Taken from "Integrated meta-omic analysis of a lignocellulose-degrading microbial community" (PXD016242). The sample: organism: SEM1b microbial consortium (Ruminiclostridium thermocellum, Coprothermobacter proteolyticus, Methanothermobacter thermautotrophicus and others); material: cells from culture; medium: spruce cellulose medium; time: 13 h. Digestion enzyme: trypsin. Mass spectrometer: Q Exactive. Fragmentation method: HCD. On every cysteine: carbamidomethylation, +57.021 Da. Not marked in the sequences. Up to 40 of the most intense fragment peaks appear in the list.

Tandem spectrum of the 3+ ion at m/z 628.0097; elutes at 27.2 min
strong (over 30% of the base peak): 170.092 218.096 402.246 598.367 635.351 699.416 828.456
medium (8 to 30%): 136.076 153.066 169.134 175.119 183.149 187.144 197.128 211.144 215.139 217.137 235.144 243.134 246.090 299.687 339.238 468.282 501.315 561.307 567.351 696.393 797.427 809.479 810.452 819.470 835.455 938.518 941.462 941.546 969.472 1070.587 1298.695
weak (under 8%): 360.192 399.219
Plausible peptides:
1) NMPLKEVEIETPVGVAR (99%)
Theoretical neutral mass: 1881.0030 Da; Mass error: +2.3 ppm; Share of listed intensity explained: 65%; Bonds covered: 10 of 16; Protein: Uracil phosphoribosyltransferase (upp, A3DIL9); Protein's organism: Acetivibrio thermocellus
Explained peaks: PV-28 internal (169.13), y1 (175.12), PL-28 internal (183.15), PV internal (197.13), PL internal (211.14), EI-28 internal (215.14), a2 (218.10), EI internal (243.13), b2 (246.09), y6^2+ (299.69), PLK internal (339.24), y4 (402.25), PLKE internal (468.28), y5 (501.32), PLKEV internal (567.35), y6 (598.37), PLKEVE internal (696.39), y7 (699.42), y8-18 (810.45), y8 (828.46), y9 (941.55), y10 (1070.59), y12 (1298.70)